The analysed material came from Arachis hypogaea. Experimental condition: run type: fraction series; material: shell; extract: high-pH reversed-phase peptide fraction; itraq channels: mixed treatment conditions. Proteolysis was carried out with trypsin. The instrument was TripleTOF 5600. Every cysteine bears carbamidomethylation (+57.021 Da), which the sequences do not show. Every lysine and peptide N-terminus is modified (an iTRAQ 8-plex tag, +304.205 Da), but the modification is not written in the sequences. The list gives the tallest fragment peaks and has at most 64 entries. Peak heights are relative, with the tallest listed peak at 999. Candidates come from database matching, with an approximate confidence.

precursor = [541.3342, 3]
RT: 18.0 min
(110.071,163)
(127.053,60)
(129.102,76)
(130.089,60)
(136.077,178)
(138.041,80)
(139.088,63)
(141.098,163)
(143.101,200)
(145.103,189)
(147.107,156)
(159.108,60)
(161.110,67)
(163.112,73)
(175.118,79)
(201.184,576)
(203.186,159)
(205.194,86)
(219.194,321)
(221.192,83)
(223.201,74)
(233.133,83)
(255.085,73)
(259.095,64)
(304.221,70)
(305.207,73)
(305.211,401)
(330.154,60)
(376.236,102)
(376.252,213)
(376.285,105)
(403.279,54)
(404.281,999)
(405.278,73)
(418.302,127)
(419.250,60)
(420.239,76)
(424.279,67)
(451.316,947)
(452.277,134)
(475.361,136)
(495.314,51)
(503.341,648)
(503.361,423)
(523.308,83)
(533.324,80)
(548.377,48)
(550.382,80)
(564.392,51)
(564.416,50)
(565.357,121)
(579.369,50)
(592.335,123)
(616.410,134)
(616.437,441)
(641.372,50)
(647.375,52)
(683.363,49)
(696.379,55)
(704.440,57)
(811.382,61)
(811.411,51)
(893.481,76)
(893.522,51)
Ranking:
#1 VVILGDGNVK - strong, 95%
Modifications: only the fixed ones | Molecular formula: C59[13C]14H128N18[15N]2O20 | Calculated monoisotopic mass: 1621.0024 Da | Precursor error: -13.3 ppm | Intensity explained: 38% | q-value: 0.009 | Residues whose order the peaks leave open: L4-N8
Ion assignments:
305.211 tag ion
376.285 a1
404.281 b1
451.316 y1
475.361 a2
503.341 b2
550.382 y2
616.437 b3